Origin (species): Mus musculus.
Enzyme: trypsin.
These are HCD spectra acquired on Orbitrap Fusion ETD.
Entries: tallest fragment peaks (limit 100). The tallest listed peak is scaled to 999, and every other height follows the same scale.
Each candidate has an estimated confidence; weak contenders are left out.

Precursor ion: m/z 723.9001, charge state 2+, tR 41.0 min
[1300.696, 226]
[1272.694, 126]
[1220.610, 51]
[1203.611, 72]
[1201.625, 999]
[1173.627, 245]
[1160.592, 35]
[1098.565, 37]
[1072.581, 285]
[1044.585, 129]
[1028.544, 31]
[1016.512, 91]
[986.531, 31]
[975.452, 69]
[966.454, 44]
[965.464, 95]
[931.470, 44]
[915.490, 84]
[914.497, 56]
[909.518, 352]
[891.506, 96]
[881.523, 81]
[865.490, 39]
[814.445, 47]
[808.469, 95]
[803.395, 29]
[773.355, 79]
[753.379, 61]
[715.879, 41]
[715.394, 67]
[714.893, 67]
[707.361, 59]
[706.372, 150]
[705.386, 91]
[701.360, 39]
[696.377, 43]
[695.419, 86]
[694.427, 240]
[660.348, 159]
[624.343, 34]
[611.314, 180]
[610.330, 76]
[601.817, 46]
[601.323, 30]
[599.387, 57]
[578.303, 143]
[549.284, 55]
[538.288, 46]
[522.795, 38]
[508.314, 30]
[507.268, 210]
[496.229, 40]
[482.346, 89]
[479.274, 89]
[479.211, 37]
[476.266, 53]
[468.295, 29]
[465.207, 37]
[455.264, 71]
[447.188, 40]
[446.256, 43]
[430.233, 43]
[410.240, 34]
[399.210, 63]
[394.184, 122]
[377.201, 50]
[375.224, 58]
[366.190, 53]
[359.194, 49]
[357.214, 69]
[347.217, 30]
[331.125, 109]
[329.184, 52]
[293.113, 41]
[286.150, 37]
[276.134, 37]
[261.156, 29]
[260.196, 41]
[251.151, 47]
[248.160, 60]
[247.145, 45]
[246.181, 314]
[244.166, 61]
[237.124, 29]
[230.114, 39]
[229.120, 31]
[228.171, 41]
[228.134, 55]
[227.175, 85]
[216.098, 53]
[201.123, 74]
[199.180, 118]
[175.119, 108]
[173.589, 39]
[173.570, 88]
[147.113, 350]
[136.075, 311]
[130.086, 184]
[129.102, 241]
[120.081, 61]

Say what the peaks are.
147.11: y1 +K, 246.18: y2 +V, 375.22: y3 +E, 538.29: y4 +Y, 753.38: y6 +NT, 965.46: y8 +PD, 227.18: b2 +LI, 482.35: b4 +VR, 694.43: b6 +PD, 808.47: b7 +N, 909.52: b8 +T, 455.26: b8 2+, 1072.58: b9 +Y, 1201.63: b10 +E, 1300.70: b11 +V, 129.10: y1-H2O, 130.09: y1-NH3, 228.17: y2-H2O, 357.21: y3-H2O, 1203.61: y10-NH3, 601.82: y10-H2O 2+, 891.51: b8-H2O, 446.26: b8-H2O 2+, 199.18: a2, 881.52: a8, 1044.59: a9, 1173.63: a10, 1272.69: a11, 714.89: prec-H2O 2+, 715.39: prec-NH3 2+, 201.12: internal-EV-CO, 216.10: internal-NT, 229.12: internal-EV, 293.11: internal-YE, 331.13: internal-DNT, 136.08: Imm-Y

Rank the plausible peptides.
LIVRPDNTYEVK (confidence 0.99)

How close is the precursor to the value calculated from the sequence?
Theoretical m/z = 723.9012, thus error = -1.5 ppm.